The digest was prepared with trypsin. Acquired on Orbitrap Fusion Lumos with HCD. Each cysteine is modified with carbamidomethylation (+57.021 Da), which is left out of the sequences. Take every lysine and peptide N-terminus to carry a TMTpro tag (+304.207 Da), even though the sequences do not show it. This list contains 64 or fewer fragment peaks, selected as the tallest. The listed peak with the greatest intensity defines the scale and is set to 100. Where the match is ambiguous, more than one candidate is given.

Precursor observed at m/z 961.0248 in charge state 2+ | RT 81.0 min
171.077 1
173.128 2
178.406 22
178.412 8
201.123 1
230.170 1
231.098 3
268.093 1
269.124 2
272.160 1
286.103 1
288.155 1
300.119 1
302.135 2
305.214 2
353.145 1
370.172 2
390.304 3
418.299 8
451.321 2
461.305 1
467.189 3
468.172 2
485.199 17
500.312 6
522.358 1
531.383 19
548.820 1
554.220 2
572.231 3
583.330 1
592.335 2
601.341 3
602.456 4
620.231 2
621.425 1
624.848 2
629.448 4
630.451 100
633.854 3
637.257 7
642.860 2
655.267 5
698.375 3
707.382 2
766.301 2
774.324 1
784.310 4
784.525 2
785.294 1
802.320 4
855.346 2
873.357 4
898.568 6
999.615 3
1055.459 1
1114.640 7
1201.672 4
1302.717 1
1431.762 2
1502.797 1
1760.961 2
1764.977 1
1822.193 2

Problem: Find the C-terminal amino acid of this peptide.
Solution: Residue: serine (S).

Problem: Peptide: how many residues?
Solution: 16 amino acid residues.

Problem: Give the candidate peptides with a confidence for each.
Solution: ILVPGNTDSTEALSLS, confident, 99%

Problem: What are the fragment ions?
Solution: 201.123: y2-H2O, 231.098: internal TE, 269.124: internal PGN, 272.160: internal ALS, 288.155: y3-H2O, 302.135: internal TEA, 305.214: tag ion, 370.172: internal PGNT, 390.304: a1, 418.299: b1, 485.199: internal PGNTD, 531.383: b2, 572.231: internal PGNTDS, 602.456: a3, 630.451: b3, 784.525: b5, 898.568: b6, 999.615: b7, 1114.640: b8, 1201.672: b9, 1302.717: b10, 1431.762: b11, 1502.797: b12

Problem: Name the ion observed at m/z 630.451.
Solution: m/z 630.451 corresponds to b3, i.e. the first 3 residues (ILV), charge 1+.